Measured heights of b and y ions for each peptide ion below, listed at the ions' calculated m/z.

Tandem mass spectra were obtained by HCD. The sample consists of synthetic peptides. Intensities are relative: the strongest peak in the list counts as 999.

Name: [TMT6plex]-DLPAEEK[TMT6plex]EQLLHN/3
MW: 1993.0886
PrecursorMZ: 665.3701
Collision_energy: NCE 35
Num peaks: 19
133.061 10 y1
270.120 599 y2
345.197 190 b1
383.204 80 y3
458.281 270 b2
496.288 20 y4
555.334 20 b3
620.348 20 y8^2
621.361 310 b7^2
624.346 10 y5
626.371 130 b4
685.882 330 b8^2
749.911 999 b9^2
755.414 110 b5
768.915 20 y11^2
806.453 999 b10^2
825.457 20 y12^2
862.995 759 b11^2
884.456 30 b6

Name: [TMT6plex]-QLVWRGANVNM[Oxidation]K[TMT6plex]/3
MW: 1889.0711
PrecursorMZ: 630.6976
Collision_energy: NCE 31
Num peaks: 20
319.181 120 y3^2
358.229 959 b1
376.276 599 y1
456.784 559 b5^2
471.313 559 b2
520.814 80 b7^2
523.311 160 y2
570.381 999 b3
577.835 400 b8^2
627.369 240 b9^2
637.354 559 y3
660.856 200 y9^2
684.391 400 b10^2
710.390 240 y10^2
736.422 200 y4
757.909 240 b11^2
766.932 719 y11^2
850.465 200 y5
978.524 200 y7
1514.810 80 b11

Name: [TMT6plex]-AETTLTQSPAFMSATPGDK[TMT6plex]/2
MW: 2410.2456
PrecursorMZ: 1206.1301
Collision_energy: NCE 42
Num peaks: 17
301.207 290 b1
376.276 979 y1
430.250 480 b2
491.303 110 y2
531.298 400 b3
548.324 90 y3
632.345 649 b4
645.377 999 y4
745.429 400 b5
746.425 220 y5
817.462 70 y6
846.477 290 b6
904.494 70 y7
974.536 160 b7
1035.534 30 y8
1061.568 110 b8
1376.726 30 b11

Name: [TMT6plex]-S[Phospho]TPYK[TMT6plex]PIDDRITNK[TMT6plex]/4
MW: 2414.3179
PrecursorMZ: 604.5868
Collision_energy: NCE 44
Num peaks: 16
376.276 999 y1
397.169 140 b1
430.779 470 y5^2
488.293 999 y6^2
490.319 310 y2
545.806 60 y7^2
558.299 120 b5^2
591.366 420 y3
602.348 30 y8^2
640.044 60 y12^3
650.875 140 y9^2
704.450 160 y4
829.504 60 y10^2
959.562 30 y12^2
975.578 40 y6
1300.742 50 y9

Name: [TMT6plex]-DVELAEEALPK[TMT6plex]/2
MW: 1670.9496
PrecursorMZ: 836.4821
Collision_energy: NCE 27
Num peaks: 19
345.197 120 b1
376.276 100 y1
444.266 90 b2
473.328 999 y2
573.308 180 b3
586.413 110 y3
657.450 130 y4
686.392 140 b4
757.429 140 b5
786.492 80 y5
886.472 110 b6
915.535 80 y6
986.572 80 y7
1015.515 100 b7
1086.552 180 b8
1099.656 50 y8
1199.636 230 b9
1228.699 30 y9
1327.767 20 y10

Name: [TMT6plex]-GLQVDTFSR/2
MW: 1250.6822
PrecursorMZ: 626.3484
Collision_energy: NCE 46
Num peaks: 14
175.119 729 y1
262.151 140 y2
287.192 549 b1
400.276 629 b2
409.219 110 y3
510.267 829 y4
528.334 999 b3
625.294 70 y5
627.403 170 b4
724.362 40 y6
742.430 719 b5
843.477 70 b6
852.421 40 y7
965.505 20 y8

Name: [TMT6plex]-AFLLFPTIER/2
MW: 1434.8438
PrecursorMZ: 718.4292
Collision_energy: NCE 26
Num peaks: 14
175.119 849 y1
301.207 639 b1
448.276 410 b2
561.360 549 b3
615.346 519 y5
674.444 849 b4
762.414 639 y6
821.512 999 b5
875.499 549 y7
988.583 360 y8
1019.613 90 b7
1132.697 90 b8
1135.651 649 y9
1261.739 579 b9

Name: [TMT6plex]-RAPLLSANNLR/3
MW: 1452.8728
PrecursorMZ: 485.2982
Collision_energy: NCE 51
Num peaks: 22
175.119 999 y1
193.639 549 b1^2
229.158 50 b2^2
277.684 130 b3^2
288.203 120 y2
334.226 170 b4^2
386.271 170 b1
390.768 100 b5^2
402.246 50 y3
434.284 200 b6^2
457.308 50 b2
469.803 60 b7^2
516.289 100 y4
526.824 40 b8^2
554.361 40 b3
587.326 100 y5
667.445 130 b4
674.358 250 y6
780.529 30 b5
787.442 100 y7
867.561 50 b6
900.526 30 y8

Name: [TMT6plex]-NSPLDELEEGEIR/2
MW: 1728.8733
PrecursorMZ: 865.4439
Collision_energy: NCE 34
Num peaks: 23
175.119 470 y1
288.203 959 y2
344.213 679 b1
417.246 30 y3
431.245 839 b2
474.267 559 y4
603.310 380 y5
641.382 170 b4
732.352 90 y6
756.409 999 b5
845.436 240 y7
885.452 460 b6
974.479 889 y8
998.536 180 b7
1089.506 150 y9
1127.578 320 b8
1202.590 50 y10
1256.621 240 b9
1299.643 659 y11
1313.642 50 b10
1386.675 220 y12
1442.685 310 b11
1555.769 110 b12

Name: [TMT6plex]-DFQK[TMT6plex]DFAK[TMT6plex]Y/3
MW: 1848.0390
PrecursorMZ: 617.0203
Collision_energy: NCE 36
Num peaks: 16
182.081 50 y1
345.197 410 b1
489.295 70 b4^2
492.266 120 b2
539.339 240 y2
546.808 999 b5^2
610.376 260 y3
615.368 110 y6^2
620.324 310 b3
655.861 200 b7^2
679.398 110 y7^2
752.932 430 y8^2
757.445 859 y4
872.472 220 y5
1092.609 110 b5
1310.714 70 b7

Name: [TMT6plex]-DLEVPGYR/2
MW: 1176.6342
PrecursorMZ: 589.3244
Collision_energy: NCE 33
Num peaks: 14
175.119 919 y1
338.182 30 y2
345.197 470 b1
395.204 20 y3
458.281 160 b2
492.257 300 y4
587.324 999 b3
591.325 450 y5
686.392 709 b4
720.367 80 y6
783.445 20 b5
833.452 330 y7
840.466 190 b6
1003.530 90 b7

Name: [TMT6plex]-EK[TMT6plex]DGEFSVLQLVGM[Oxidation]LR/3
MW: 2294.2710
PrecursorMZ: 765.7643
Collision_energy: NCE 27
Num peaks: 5
416.252 999 b3^2
675.869 666 b8^2
732.411 666 b9^2
796.440 666 b10^2
852.982 333 b11^2